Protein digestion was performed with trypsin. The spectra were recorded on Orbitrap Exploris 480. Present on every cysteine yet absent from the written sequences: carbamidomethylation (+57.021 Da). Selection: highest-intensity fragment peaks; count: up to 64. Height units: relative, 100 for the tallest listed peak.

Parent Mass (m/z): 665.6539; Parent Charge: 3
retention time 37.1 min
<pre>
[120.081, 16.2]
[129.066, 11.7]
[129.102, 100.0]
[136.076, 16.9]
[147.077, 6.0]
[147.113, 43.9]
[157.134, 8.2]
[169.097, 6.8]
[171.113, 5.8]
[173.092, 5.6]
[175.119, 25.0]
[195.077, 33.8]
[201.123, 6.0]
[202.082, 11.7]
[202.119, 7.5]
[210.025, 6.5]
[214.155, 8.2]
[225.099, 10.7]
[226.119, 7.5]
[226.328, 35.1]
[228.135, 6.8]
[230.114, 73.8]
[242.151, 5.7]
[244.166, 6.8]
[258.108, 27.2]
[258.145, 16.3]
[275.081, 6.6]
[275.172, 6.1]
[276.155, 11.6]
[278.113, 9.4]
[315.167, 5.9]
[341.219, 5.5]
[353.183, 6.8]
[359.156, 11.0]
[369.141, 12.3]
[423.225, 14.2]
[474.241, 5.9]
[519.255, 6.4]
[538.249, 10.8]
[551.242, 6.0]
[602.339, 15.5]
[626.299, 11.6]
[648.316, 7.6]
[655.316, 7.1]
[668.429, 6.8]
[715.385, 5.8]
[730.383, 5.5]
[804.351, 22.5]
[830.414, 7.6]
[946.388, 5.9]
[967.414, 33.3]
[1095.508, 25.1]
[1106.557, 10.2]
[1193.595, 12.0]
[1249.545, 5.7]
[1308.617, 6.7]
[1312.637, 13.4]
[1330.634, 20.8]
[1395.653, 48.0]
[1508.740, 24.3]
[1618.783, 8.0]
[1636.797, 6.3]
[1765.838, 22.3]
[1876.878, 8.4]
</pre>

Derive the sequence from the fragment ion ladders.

The 3+ precursor ion, m/z 665.6539, has neutral mass 1993.940 Da.

For the y series, read from the C-terminus and start from water plus a proton (19.018):
y1 147.113: +128.095 = K
y2 276.155: +129.042 = E
y3 423.225: +147.070 = F
y4 538.249: +115.024 = D
y6 804.351: +266.102 = possibly E + H (order not shown)
y7 967.414: +163.063 = Y
y8 1095.508: +128.094 = K
y10 1308.617: +213.109 = possibly G + R, or N + V (order not shown)
y11 1395.653: +87.036 = S
y12 1508.740: +113.087 = L/I
y13 1636.797: +128.057 = Q
y14 1765.838: +129.041 = E
Step from the last y ion to MH+: 229.11 = possibly Q + T (order not shown)

Reading the b ions from the N-terminus, with a proton (1.007) as the start:
b2 230.114: +229.107 = possibly Q + T (order not shown)
b3 359.156: +129.042 = E

These steps get as far as {229.107}EQLS{213.109}KY{266.102}DFEK, leaving the gaps open. L = Leu or Ile.

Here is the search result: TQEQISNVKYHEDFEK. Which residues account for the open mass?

229.107: TQ, 229.106 by calculation
213.109: NV, 213.111 by calculation
266.102: HE, 266.102 by calculation
Calculated mass 1993.938 Da; observed 1993.940 Da.

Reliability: confident, 99%
Ion assignments:
- y1 +K, 147.113
- y2 +E, 276.155
- y3 +F, 423.225
- y4 +D, 538.249
- y6 +HE, 804.351
- y7 +Y, 967.414
- y8 +K, 1095.508
- y10 +NV, 1308.617
- y11 +S, 1395.653
- y12 +I, 1508.740
- y13 +Q, 1636.797
- y14 +E, 1765.838
- b2 +TQ, 230.114
- b3 +E, 359.156
- y1-H2O, 129.102
- y2-H2O, 258.145
- y13-H2O, 1618.783
- y15-NH3, 1876.878
- a2, 202.119
- int. IS, 201.123
- int. SN, 202.082
- int. QI-CO, 214.155
- int. QI, 242.151
- int. QE, 258.108
- int. ISN, 315.167
- imm F, 120.081
- imm Y, 136.076